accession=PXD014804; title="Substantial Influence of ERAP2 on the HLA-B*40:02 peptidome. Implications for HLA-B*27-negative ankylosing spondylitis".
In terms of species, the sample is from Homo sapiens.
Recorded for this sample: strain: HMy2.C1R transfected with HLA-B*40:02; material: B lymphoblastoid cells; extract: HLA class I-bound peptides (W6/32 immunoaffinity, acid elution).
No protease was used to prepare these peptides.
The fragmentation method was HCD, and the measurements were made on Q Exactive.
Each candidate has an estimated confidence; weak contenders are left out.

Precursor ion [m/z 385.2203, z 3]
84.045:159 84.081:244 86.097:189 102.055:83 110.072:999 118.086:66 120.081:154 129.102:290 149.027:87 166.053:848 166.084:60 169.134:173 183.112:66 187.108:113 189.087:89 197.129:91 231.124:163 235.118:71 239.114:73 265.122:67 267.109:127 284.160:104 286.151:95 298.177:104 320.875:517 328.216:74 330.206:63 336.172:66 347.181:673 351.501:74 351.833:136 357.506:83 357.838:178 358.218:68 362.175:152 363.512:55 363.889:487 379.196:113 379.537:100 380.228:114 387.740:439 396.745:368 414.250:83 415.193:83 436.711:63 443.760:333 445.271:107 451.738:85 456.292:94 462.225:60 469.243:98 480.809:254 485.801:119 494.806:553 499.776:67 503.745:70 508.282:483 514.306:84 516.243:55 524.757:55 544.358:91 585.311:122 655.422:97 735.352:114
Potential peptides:
1. REKLKHPVM[Oxidation] (prob. 99%)
Mods: oxidation on M9; Formula: C50H88N16O13S; Theoretical neutral mass: 1152.6437 Da; Error: -4.0 ppm; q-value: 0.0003; Protein match: Proton-activated chloride channel (PACC1, Q9H813); Protein's organism: Homo sapiens; Precursor neutral mass: 1152.639 Da; Order not fixed by the main ion series: R1-E2, L4-K5
Explained peaks: 166.053 y1; 265.122 y2; 362.175 y3; 286.151 b2; 414.250 b3; 655.422 b5; 328.216 b5^2; 396.745 b6^2; 445.271 b7^2; 494.806 b8^2; 298.177 y3-CH4SO; 387.740 b6-H2O^2; 485.801 b8-H2O^2; 363.889 p-CH4SO^3; 84.045 imm E-H2O; 84.081 imm K-NH3; 86.097 imm L/I; 102.055 imm E; 110.072 imm H